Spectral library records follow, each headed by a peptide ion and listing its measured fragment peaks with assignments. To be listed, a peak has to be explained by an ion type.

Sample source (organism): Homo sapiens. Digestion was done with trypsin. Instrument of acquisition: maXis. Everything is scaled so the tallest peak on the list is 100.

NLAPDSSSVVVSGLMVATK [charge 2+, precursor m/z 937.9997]
282.147 4 b3-NH3
299.173 10 b3
319.199 4 y3
418.269 2 y4
549.306 2 y5
573.258 6 int PDSSSV
685.328 3 b7
731.376 1 y15-H2O++
780.408 2 y16-NH3++
806.443 12 y8
854.381 2 b9-NH3
871.421 2 b9
905.519 8 y9
970.477 3 b10
1004.585 17 y10
1069.558 1 b11
1103.653 5 y11
1156.586 1 b12
1190.669 3 y12
1277.722 3 y13
1364.737 2 y14
1479.783 2 y15
1576.839 100 y16
1647.867 28 y17
Probability: 99%

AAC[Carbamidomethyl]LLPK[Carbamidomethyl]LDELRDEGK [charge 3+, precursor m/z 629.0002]
303.113 8 b3
416.195 5 b4
458.242 4 int AC[Carbamidomethyl]LL
501.283 5 a5
529.281 6 b5
543.276 6 int K[Carbamidomethyl]LDE
669.857 12 y11-H2O++
717.388 9 y6
791.943 4 y13++
846.427 9 y7
924.528 3 b8
961.472 4 y8
1074.542 17 y9
1259.670 22 y10
1469.798 53 y12
1742.908 100 y14
1884.982 75 precursor
Probability: 90%